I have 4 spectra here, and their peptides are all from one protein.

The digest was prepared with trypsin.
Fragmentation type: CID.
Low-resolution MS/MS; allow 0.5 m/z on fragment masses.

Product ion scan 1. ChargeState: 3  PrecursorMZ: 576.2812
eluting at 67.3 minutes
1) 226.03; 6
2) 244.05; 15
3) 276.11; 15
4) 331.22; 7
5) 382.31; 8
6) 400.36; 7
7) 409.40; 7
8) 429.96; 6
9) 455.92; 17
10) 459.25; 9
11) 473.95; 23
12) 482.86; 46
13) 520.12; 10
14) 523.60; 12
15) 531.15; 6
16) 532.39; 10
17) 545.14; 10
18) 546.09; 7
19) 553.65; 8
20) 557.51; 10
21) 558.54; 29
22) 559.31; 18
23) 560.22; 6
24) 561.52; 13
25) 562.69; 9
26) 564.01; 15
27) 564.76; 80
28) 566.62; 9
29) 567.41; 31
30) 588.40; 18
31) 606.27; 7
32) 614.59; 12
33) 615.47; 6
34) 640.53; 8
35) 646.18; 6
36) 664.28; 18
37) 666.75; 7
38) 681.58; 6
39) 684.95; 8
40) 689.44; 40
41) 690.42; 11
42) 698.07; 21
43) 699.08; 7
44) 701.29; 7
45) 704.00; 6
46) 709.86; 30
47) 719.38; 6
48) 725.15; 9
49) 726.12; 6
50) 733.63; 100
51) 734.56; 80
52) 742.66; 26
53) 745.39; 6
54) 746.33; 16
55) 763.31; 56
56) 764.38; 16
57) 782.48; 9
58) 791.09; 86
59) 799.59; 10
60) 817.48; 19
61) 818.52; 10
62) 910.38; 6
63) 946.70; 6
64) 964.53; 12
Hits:
1) NEADSFVFQTEQALK: 0.99
Identified fragments: 226.03 b2-18, 244.05 b2, 331.22 y3, 382.31 b7^2, 400.36 y7-18^2, 409.40 y7^2, 455.92 b8^2, 459.25 y4, 473.95 y8-18^2, 482.86 y8^2, 532.39 y9^2, 561.52 b10-18^2, 588.40 y5, 640.53 y11-18^2, 646.18 b6-18, 664.28 b6, 689.44 y6, 690.42 y6+i, 742.66 y13^2, 745.39 b7-18, 746.33 b7-17, 763.31 b7, 764.38 b7+i, 791.09 b14^2, 817.48 y7, 818.52 y7+i, 910.38 b8, 964.53 y8

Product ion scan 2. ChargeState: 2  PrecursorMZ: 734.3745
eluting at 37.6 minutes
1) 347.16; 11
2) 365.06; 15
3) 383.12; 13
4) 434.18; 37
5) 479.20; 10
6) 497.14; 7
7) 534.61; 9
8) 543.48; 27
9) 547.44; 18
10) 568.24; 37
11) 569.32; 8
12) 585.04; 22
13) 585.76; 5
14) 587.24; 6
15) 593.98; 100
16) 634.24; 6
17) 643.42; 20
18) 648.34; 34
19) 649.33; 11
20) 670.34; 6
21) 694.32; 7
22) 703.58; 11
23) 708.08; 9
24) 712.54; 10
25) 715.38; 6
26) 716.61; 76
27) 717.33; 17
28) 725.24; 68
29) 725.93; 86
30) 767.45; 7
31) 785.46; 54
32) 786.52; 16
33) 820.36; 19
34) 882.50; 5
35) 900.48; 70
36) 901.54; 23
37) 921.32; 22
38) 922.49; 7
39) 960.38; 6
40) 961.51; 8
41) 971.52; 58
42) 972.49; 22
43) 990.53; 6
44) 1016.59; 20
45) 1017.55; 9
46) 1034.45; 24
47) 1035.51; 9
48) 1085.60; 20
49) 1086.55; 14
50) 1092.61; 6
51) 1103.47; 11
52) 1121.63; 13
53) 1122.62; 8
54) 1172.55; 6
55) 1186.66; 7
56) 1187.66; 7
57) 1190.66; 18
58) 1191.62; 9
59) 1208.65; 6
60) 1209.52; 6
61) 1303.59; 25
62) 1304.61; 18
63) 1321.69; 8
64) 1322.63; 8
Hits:
1) [Gln->pyro-Glu]-QAVTNADHTISSIK: 0.99
Identified fragments: 347.16 y3, 383.12 b4, 434.18 y4, 479.20 b5-18, 497.14 b5, 543.48 y10^2, 547.44 y5, 568.24 b6, 569.32 b6+i, 593.98 y11^2, 643.42 y12^2, 648.34 y6, 649.33 y6+i, 725.24 parent-18^2, 767.45 y7-18, 785.46 y7, 786.52 y7+i, 820.36 b8, 882.50 y8-18, 900.48 y8, 901.54 y8+i, 921.32 b9, 922.49 b9+i, 971.52 y9, 972.49 y9+i, 1034.45 b10, 1035.51 b10+i, 1085.60 y10, 1086.55 y10+i, 1103.47 b11-18, 1121.63 b11, 1122.62 b11+i, 1186.66 y11, 1208.65 b12, 1303.59 b13-18, 1321.69 b13, 1322.63 b13+i

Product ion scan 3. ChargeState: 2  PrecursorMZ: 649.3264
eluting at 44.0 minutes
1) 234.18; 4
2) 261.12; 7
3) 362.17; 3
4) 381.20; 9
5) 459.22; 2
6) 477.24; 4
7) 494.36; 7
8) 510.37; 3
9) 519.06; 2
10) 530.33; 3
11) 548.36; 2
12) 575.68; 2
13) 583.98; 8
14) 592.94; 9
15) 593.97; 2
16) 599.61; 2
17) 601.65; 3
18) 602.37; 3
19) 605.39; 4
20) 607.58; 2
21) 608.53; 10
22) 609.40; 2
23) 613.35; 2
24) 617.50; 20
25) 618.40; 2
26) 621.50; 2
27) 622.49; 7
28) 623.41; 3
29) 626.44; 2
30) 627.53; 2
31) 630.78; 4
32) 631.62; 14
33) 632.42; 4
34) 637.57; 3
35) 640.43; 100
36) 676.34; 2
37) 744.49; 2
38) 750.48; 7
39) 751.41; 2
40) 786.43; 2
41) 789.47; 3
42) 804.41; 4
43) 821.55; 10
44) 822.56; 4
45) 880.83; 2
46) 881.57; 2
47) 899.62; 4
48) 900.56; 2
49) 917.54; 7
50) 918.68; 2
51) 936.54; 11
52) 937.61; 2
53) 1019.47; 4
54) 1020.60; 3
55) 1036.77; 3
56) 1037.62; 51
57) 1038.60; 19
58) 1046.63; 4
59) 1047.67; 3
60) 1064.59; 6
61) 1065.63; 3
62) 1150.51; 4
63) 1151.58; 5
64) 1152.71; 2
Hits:
1) LM[Oxidation]TDAQQLFSK: 0.99
Identified fragments: 234.18 y2, 261.12 b2, 362.17 b3, 381.20 y3, 459.22 b4-18, 477.24 b4, 494.36 y4, 530.33 b5-18, 548.36 b5, 592.94 y10^2, 605.39 y5-17, 622.49 y5, 623.41 y5+i, 640.43 parent-18^2, 676.34 b6, 750.48 y6, 751.41 y6+i, 786.43 b7-18, 804.41 b7, 821.55 y7, 822.56 y7+i, 899.62 b8-18, 917.54 b8, 918.68 b8+i, 936.54 y8, 937.61 y8+i, 1037.62 y9, 1038.60 y9+i, 1046.63 b9-18, 1064.59 b9, 1065.63 b9+i, 1151.58 b10, 1152.71 b10+i

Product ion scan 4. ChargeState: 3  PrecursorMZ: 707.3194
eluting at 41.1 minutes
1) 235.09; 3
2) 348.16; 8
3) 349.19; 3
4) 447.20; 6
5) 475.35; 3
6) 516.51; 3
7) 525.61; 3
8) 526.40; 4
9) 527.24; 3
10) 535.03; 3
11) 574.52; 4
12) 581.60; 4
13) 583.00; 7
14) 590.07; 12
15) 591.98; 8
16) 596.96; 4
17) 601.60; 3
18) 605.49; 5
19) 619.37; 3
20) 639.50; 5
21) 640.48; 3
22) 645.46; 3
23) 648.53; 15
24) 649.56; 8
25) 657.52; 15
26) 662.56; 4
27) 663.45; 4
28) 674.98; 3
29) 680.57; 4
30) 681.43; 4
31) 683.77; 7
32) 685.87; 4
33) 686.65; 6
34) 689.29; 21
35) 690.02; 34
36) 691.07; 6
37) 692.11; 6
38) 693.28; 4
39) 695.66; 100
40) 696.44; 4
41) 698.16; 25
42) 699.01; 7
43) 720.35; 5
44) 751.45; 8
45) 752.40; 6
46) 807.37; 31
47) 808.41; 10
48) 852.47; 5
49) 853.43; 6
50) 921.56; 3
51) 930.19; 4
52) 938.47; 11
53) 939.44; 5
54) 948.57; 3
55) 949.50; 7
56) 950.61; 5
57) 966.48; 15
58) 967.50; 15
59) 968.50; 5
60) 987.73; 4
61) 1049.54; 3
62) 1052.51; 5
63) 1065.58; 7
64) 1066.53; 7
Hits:
1) EQHITITSGTNMSDDDIDK: 0.99
Identified fragments: 648.53 b12-18^2, 657.52 b12^2, 720.35 y6, 807.37 y7, 808.41 y7+i, 938.47 y8, 939.44 y8+i, 1052.51 y9

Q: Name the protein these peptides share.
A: Chaperone protein DnaK (dnaK, A0A1M5Z975, Butyrivibrio fibrisolvens).

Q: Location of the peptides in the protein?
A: QAVTNADHTISSIK (57-70), EQHITITSGTNMSDDDIDK (469-487), NEADSFVFQTEQALK (510-524), LMTDAQQLFSK (572-582).

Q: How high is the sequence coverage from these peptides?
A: Sequence coverage: 59/624 residues, 9%.